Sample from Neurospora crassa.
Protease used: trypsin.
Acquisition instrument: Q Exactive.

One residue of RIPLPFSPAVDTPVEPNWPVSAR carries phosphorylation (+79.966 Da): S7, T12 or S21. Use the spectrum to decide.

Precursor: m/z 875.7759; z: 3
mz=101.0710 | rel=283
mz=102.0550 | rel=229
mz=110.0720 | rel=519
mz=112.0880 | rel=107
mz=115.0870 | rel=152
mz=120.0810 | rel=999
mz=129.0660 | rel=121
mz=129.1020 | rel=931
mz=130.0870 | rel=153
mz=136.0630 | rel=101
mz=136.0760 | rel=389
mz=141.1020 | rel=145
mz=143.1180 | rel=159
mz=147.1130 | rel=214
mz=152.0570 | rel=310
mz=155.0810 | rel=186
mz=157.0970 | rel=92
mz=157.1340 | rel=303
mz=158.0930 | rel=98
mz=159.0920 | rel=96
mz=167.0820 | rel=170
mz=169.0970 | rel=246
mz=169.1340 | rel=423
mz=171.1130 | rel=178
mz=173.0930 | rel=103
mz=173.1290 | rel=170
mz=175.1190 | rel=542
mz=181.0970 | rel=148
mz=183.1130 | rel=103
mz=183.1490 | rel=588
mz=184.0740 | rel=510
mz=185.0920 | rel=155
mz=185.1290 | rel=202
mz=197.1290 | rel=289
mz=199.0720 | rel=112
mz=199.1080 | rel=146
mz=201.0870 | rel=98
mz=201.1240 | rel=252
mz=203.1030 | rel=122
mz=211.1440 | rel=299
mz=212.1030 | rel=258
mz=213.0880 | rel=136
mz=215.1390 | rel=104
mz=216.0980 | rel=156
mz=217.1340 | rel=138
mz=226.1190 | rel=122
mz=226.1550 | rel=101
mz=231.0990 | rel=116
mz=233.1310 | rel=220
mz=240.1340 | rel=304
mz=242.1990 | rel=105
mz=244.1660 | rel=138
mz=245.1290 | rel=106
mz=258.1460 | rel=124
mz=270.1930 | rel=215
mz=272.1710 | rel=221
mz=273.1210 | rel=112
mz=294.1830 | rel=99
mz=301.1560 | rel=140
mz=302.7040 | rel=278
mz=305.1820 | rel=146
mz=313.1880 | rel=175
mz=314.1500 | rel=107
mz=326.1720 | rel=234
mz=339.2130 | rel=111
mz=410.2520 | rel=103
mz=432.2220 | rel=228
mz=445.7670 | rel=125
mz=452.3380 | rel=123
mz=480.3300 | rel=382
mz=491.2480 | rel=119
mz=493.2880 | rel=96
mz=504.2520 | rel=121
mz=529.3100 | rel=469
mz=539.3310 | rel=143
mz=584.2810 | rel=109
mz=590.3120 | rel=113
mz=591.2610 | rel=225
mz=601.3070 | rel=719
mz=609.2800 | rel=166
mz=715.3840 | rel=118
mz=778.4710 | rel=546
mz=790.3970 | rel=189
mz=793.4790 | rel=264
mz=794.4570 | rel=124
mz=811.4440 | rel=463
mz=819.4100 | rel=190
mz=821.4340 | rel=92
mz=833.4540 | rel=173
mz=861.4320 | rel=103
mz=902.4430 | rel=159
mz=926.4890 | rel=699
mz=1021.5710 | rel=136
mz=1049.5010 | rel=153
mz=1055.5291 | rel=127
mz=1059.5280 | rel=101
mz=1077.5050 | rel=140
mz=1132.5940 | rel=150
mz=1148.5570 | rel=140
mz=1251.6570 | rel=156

With the modification on S7 there is a fit to y15++ at 819.4100 and b9 at 1059.5280; with it on T12 there is not. Placement on S7 fits y5 at 529.3100, y15++ at 819.4100 and y8 at 926.4890; placement on S21 does not. The site of modification is S7; the peptide is RIPLPFS[Phospho]PAVDTPVEPNWPVSAR.

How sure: secure, 98%
Peak assignments: 102.06 is imm(E), 112.09 is imm(R-NH3), 120.08 is imm(F), 158.09 is y1-NH3, 159.09 is imm(W), 175.12 is y1, 240.13 is int. VSA-H2O, 242.20 is a2, 258.15 is int. VSA, 270.19 is b2, 326.17 is int. PVE, 445.77 is b8-H3PO4++, 452.34 is a4, 480.33 is b4, 529.31 is y5, 715.38 is y6, 793.48 is b7-H3PO4, 819.41 is y15++, 902.44 is y17-H3PO4++, 926.49 is y8, 1055.53 is y9, 1059.53 is b9, 1251.66 is y11